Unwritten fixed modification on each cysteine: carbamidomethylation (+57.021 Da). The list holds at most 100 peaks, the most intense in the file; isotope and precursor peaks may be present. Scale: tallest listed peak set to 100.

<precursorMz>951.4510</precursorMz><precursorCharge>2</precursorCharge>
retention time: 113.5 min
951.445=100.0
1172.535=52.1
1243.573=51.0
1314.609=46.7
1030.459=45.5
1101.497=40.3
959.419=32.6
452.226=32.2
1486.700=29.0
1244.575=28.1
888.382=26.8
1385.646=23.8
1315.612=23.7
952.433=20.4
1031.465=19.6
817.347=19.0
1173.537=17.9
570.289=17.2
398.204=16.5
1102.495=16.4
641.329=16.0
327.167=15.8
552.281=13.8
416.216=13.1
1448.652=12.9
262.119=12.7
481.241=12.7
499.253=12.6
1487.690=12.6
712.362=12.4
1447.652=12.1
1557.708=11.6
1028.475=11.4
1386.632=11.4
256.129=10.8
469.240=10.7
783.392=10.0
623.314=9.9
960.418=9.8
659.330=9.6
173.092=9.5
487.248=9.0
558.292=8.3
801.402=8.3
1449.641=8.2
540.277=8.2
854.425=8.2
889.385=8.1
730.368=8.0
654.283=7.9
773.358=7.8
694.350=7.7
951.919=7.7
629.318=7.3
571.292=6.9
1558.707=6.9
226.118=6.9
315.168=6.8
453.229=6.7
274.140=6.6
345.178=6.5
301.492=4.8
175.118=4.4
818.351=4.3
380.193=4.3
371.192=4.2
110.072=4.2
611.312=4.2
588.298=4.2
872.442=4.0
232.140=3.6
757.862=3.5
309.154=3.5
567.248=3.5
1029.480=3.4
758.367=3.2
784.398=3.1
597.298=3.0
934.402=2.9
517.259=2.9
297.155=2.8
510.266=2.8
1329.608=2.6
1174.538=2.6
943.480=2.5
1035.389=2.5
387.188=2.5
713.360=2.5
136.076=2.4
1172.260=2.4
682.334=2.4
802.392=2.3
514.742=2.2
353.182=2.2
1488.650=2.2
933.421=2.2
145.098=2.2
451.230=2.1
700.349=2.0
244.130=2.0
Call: TATAATAAAAAAAAYSDGYGR
Match confidence: 99%
Modified residues: none
Calculated monoisotopic mass: 1900.8915 Da
Explained intensity: 76%
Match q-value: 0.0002
Termini: one end was not made by the enzyme
Residues the ladder does not order: T1-A2, G18-Y19
Fragment annotation: 175.118 -> y1, 232.140 -> y2, 452.226 -> y4, 567.248 -> y5, 654.283 -> y6, 817.347 -> y7, 888.382 -> y8, 959.419 -> y9, 1030.459 -> y10, 1101.497 -> y11, 1172.535 -> y12, 1243.573 -> y13, 1314.609 -> y14, 1385.646 -> y15, 1486.700 -> y16, 1557.708 -> y17, 173.092 -> b2, 274.140 -> b3, 345.178 -> b4, 416.216 -> b5, 517.259 -> b6, 588.298 -> b7, 659.330 -> b8, 730.368 -> b9, 801.402 -> b10, 872.442 -> b11, 943.480 -> b12, 256.129 -> b3-H2O, 327.167 -> b4-H2O, 398.204 -> b5-H2O, 499.253 -> b6-H2O, 570.289 -> b7-H2O, 641.329 -> b8-H2O, 712.362 -> b9-H2O, 783.392 -> b10-H2O, 854.425 -> b11-H2O, 145.098 -> a2, 951.445 -> prec++, 226.118 -> internal-ATA-H2O, 244.130 -> internal-ATA, 315.168 -> internal-ATAA, 136.076 -> immonium Y, 453.229 -> y4 isotope, 571.292 -> b7-H2O isotope, 713.360 -> b9-H2O isotope, 784.398 -> b10-H2O isotope, 818.351 -> y7 isotope, 889.385 -> y8 isotope, 960.418 -> y9 isotope, 1031.465 -> y10 isotope, 1102.495 -> y11 isotope, 1173.537 -> y12 isotope, 1174.538 -> y12 2nd isotope, 1244.575 -> y13 isotope, 1315.612 -> y14 isotope, 1558.707 -> y17 isotope

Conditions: Recorded for this sample: organism: Gallus gallus; fraction: high-pH fraction 7. Proteins were proteolysed with trypsin. Tandem mass spectra were obtained on Q Exactive by means of HCD fragmentation.